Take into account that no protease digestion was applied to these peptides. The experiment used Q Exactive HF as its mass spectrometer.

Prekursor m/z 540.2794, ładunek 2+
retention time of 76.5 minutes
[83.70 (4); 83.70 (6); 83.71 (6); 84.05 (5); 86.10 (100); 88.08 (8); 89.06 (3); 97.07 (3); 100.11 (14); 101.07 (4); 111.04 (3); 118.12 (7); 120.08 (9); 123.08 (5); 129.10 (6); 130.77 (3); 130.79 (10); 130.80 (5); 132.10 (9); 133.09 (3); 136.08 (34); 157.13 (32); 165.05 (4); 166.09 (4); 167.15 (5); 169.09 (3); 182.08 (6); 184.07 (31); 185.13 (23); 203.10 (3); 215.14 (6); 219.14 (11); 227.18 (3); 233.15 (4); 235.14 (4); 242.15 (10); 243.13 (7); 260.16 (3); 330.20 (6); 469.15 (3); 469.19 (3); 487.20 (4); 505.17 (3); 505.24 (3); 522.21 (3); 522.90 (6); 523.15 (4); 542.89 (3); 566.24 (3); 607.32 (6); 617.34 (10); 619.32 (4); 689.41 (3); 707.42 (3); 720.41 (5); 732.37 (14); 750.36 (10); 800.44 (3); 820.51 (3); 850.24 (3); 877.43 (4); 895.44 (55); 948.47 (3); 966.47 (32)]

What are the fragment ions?
132.10: y1
233.15: y2
330.20: y3
617.34: y5
732.37: y6
895.44: y7
966.47: y8
185.13: b2
619.32: b5
750.36: b6
948.47: b8
215.14: y2-H2O
877.43: y7-H2O
157.13: a2
566.24: int YDRM
86.10: imm. L/I
136.08: imm. Y

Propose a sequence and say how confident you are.
LAYDRMPTL
Confidence in the match: very strong
Could also be: none close

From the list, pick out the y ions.
y1, y2, y3, y5, y6, y7 and y8.

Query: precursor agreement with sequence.
Expected m/z 540.2813; deviation -3.6 ppm.